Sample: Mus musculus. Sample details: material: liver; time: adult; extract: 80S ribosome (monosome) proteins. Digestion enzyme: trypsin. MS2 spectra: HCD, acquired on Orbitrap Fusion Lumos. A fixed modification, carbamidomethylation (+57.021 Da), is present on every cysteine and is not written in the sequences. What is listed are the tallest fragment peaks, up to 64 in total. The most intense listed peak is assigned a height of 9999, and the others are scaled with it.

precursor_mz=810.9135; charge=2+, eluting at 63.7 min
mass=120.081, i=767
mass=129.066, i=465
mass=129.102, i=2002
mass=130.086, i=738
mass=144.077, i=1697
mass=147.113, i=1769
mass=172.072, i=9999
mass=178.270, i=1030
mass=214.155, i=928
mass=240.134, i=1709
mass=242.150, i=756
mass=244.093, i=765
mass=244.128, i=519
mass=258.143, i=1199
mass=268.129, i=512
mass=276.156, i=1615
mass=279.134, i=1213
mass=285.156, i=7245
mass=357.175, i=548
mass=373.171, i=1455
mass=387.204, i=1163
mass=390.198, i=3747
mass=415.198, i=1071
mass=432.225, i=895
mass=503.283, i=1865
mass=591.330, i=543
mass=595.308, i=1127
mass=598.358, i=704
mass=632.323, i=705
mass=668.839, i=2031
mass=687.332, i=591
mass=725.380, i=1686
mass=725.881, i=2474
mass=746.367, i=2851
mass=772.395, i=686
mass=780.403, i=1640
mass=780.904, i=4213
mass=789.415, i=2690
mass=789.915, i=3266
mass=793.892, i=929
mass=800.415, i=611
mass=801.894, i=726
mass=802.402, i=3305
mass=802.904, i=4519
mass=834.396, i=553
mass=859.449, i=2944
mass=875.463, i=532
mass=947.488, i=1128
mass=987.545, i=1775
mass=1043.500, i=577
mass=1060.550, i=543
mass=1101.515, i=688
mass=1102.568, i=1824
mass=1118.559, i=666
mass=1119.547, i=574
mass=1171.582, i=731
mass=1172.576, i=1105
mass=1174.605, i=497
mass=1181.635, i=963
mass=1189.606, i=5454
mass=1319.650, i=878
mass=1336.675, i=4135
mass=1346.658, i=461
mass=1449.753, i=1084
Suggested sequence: (+43.01)-QLFSDKLNEINEK
Confidence: favoured
Competing matches: none
Precursor neutral mass: 1619.812 Da
Annotation: {"120.081": "imm(F)", "129.102": "y1-H2O", "130.086": "y1-NH3", "144.077": "a1", "147.113": "y1", "172.072": "b1", "244.093": "internal NE", "244.128": "internal DK", "258.143": "y2-H2O", "268.129": "b2-NH3", "276.156": "y2", "285.156": "b2", "357.175": "internal LNE", "373.171": "y3-NH3", "390.198": "y3", "415.198": "b3-NH3", "432.225": "b3", "503.283": "y4", "595.308": "y10 2+", "632.323": "y5", "668.839": "y11 2+", "725.380": "y12 2+", "725.881": "y12 2+ iso1", "746.367": "y6", "802.402": "p-NH3 2+", "802.904": "p-NH3 2+ iso1", "859.449": "y7", "875.463": "b7", "987.545": "y8", "1101.515": "b9-NH3", "1102.568": "y9", "1172.576": "y10-NH3", "1189.606": "y10", "1319.650": "y11-NH3", "1336.675": "y11", "1449.753": "y12"}